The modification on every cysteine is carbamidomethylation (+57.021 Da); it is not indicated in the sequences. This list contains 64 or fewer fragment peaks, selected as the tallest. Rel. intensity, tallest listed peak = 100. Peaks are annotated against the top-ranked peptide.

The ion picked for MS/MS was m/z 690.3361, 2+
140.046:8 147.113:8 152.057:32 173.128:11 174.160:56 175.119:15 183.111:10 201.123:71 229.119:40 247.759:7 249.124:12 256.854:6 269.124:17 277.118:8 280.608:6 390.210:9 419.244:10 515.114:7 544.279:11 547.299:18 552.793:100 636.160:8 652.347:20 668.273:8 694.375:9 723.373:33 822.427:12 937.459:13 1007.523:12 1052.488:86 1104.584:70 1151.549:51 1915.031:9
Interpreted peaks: 175.119 -> y1 +R | 419.244 -> y3 +MI | 547.299 -> y4 +Q | 694.375 -> y5 +F | 822.427 -> y6 +Q | 937.459 -> y7 +D | 1052.488 -> y8 +D | 1151.549 -> y9 +V | 229.119 -> b2 +EV | 201.123 -> a2
Candidate sequences:
1. EVVDDQFQMIR (99%)
Modified residues: none
Monoisotopic mass: 1378.6551 Da
Precursor mass error: +1.8 ppm
Intensity explained: 41%
Backbone bonds with an ion: 8 of 10
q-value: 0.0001
Source protein: Mediator of RNA polymerase II transcription subunit 7 (let-49, Q95Q17)
Location: 163-173
Taxon: Caenorhabditis elegans
Order not shown by the fragments: E1-V2, M9-I10

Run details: The sample was taken from Caenorhabditis elegans. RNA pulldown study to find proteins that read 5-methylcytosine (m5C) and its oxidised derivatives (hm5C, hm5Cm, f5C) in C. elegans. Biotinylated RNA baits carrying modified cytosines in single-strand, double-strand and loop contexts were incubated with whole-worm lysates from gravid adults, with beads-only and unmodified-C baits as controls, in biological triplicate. Conditions of this sample: material: whole worm lysate, RNA bait pulldown; time: gravid adult; medium: NGM plates with E. coli HB101. Proteins were proteolysed with trypsin. Instrument of acquisition: Q Exactive. The software merged each recognised isotope cluster into one peak at charge 1.